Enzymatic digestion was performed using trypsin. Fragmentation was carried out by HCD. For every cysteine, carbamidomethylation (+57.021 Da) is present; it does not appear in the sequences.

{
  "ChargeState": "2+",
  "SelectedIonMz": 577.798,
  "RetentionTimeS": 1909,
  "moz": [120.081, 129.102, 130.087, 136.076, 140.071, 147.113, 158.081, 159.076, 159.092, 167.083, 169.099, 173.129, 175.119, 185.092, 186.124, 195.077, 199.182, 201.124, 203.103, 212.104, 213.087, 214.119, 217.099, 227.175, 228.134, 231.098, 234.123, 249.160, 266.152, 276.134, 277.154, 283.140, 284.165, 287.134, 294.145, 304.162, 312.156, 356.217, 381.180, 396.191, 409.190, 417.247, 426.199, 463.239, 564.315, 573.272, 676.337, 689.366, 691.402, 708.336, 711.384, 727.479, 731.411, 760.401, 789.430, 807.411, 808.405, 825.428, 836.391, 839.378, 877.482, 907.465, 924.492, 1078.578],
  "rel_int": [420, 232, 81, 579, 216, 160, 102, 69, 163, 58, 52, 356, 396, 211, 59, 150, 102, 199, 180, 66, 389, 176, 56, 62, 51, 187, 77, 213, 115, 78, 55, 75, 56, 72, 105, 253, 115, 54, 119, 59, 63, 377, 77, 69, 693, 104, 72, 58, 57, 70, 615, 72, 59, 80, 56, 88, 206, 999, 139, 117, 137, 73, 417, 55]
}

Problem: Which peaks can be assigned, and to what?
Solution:
y6: 825.428
y4: 564.315
y5: 711.384
imm(F): 120.081
y7: 924.492
y1: 175.119
b2-H2O: 213.087
y3: 417.247
int. TV-CO: 173.129
y2: 304.162
y6-NH3: 808.405
int. TV: 201.124
b2: 231.098
a2: 203.103
int. VN: 214.119
b3-H2O: 312.156
b5-H2O: 573.272
y6-H2O: 807.411
b4-H2O: 426.199
y7-NH3: 907.465
y2-NH3: 287.134
int. NFF: 409.190
int. VN-CO: 186.124

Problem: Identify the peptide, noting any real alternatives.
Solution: ETVNFFIER [almost certain]

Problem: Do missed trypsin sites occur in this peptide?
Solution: No site was missed.

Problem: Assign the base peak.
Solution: m/z 825.428, ion y6, the last 6 residues (NFFIER), charge 1+.

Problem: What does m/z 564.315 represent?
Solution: The peak at m/z 564.315 is y4: the last 4 residues (FIER), charge 1+.